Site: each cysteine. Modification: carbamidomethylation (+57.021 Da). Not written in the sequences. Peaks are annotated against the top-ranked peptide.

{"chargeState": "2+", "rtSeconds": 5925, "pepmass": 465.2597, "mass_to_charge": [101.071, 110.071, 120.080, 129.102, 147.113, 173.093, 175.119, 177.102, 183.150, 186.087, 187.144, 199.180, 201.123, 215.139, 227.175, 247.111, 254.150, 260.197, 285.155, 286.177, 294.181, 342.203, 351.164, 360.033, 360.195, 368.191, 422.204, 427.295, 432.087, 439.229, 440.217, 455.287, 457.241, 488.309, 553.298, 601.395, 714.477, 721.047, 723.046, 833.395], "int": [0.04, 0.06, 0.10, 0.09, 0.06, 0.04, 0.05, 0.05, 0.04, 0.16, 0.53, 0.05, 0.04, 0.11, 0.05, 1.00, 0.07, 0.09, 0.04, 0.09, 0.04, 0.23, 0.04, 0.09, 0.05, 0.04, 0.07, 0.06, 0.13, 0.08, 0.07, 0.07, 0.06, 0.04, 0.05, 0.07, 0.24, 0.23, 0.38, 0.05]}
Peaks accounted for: 186.087: b2; 247.111: y2; 285.155: b3; 286.177: TAL internal; 360.195: y3; 368.191: b4-H2O; 439.229: b5-H2O; 440.217: b5-NH3; 457.241: b5; 553.298: b6-NH3
Candidate sequences:
1) ANVTALLPM [0.99]
PTMs: none | Molecular formula: C41H72N10O12S | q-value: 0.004 | Protein match: Cytosol aminopeptidase domain-containing protein (g.27273, A0A1B6GLC1) | Residues: 238-246

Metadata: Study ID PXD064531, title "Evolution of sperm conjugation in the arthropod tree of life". Sample conditions: organism: Cuerna striata; material: spermatostyles (pooled from several males); extract: SDS-PAGE gel slice, in-gel tryptic digest; fraction: gel slice 4. Enzyme used for proteolysis: trypsin. The data come from Orbitrap Fusion Lumos.